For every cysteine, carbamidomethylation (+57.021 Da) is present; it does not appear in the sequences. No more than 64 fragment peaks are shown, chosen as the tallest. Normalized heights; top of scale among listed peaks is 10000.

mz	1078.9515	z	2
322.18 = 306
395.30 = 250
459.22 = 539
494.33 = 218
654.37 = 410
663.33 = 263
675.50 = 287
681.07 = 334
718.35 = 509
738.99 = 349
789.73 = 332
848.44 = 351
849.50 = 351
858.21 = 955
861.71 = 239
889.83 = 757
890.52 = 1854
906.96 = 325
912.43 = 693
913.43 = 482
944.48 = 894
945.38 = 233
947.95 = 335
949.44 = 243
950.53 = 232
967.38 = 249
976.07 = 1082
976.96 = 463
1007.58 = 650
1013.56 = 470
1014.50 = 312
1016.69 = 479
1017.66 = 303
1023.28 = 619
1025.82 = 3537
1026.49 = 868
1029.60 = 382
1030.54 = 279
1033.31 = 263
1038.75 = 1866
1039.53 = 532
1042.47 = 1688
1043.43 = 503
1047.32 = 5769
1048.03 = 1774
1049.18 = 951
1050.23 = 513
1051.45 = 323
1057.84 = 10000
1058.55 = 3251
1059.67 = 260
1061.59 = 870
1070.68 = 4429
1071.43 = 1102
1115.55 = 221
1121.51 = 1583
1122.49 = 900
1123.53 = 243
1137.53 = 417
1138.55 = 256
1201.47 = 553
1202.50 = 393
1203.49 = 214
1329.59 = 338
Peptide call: [Carbamyl]-YGDGGSTFQSTTGHCVHM[Oxidation]R
Match confidence: 85%
Alternative assignments: none of these [15%]
Mods: carbamylation on the N-terminus and oxidation on M18
Elemental formula: C87H129N29O32S2
Theoretical neutral mass: 2155.8800 Da
Error: +3.9 ppm
Share of listed intensity explained: 12%
Cleavages seen: 9 of 18
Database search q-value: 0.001
From protein: Heterogeneous nuclear ribonucleoprotein H (HNRNPH1, P31943)
Protein's organism: Homo sapiens
Measured neutral mass: 2155.888 Da
Residues the ladder does not order: G2-T7, S10-T11, G13-H14, C15-V16, M18-R19
Peak assignments: y_18++ = 976.07, b_10-NH3 = 1026.49, y_7 = 912.43, y_10 = 1201.47, y_3 = 459.22, y_5 = 718.35, y_7 13C = 913.43, y_8 = 1013.56, y_10 13C = 1202.50, y_12++ = 738.99, y_11 = 1329.59, y_8 13C = 1014.50, y_2 = 322.18, b_7-H2O = 663.33

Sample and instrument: Species: Homo sapiens. Protein cleavage by trypsin. The peptide ions were fragmented by HCD; the mass spectrometer was Orbitrap Fusion Lumos. Low-resolution MS/MS; allow 0.5 m/z on fragment masses.